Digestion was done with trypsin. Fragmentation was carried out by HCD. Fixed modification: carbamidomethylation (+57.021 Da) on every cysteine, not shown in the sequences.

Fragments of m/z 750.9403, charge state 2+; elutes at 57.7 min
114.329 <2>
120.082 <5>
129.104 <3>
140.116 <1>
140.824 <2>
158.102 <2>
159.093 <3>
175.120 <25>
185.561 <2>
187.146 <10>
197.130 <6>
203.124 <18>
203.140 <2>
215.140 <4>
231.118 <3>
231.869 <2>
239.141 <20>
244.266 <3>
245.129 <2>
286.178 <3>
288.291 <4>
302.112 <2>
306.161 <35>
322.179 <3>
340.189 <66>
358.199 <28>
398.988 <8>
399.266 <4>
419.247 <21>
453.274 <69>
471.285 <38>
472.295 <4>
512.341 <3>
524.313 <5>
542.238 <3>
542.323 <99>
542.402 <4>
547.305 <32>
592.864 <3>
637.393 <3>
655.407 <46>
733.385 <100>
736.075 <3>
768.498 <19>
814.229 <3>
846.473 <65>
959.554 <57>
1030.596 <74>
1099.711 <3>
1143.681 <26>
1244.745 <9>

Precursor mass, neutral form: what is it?
1499.866 Da = 2 × (m/z − 1.00728).

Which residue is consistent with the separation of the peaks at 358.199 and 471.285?
The separation is 113.086, consistent with leucine or isoleucine (L/I) at residue mass 113.084.

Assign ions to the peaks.
175.120: y1 +R, 306.161: y2 +M, 419.247: y3 +L, 547.305: y4 +Q, 733.385: y5 +W, 846.473: y6 +I, 959.554: y7 +L, 1030.596: y8 +A, 1143.681: y9 +L, 358.199: b3 +[+42.0106]-TLT, 471.285: b4 +L, 542.323: b5 +A, 655.407: b6 +L, 768.498: b7 +I, 239.141: b2-H2O, 340.189: b3-H2O, 453.274: b4-H2O, 524.313: b5-H2O, 637.393: b6-H2O, 187.146: internal-LT-CO, 197.130: internal-LT-H2O, 215.140: internal-LT, 286.178: internal-TLA, 399.266: internal-LTLA, 159.093: imm W

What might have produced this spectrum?
[+42.0106]-TLTLALIWQLMR (confident)

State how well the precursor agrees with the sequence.
Referenced to the computed m/z of 750.9340, the error is +8.4 ppm.